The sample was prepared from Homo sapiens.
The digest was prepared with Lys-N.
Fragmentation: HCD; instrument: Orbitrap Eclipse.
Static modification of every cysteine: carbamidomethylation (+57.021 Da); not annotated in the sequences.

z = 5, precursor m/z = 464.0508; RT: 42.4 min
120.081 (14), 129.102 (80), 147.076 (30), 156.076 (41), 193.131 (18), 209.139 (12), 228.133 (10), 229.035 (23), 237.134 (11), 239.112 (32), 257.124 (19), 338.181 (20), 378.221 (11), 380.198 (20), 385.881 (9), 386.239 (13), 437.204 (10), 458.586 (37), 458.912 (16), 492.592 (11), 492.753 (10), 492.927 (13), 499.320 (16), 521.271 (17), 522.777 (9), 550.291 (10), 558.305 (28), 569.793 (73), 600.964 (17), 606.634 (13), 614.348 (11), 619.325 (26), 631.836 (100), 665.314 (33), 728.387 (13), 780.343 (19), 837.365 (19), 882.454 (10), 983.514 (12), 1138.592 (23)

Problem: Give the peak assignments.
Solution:
569.793  y11++
156.076  y1
239.112  y2-H2O
619.325  y12++
1138.592  y11
338.181  int THV
380.198  y11+++
257.124  y2
521.271  y10++
499.320  b5
458.912  y13+++
606.634  y17+++
386.239  b4
492.927  y14+++ 13C
728.387  b7
614.348  b6
492.592  y14+++
378.221  y6++
492.753  y9++

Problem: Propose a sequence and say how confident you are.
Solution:
1) KIGSLDNITHVPGGGN(deam)KKIETH: fairly confident

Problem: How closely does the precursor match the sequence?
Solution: -2.5 ppm, based on a calculated m/z of 464.0519.

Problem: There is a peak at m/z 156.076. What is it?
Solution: m/z 156.076 represents y1, namely the last residue (H), charge 1+.

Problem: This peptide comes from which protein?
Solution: Microtubule-associated protein tau (MAPT, P10636), residues 670 to 691.

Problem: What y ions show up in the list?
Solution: y1, y2, y6, y9, y10, y11, y12, y13, y14 and y17.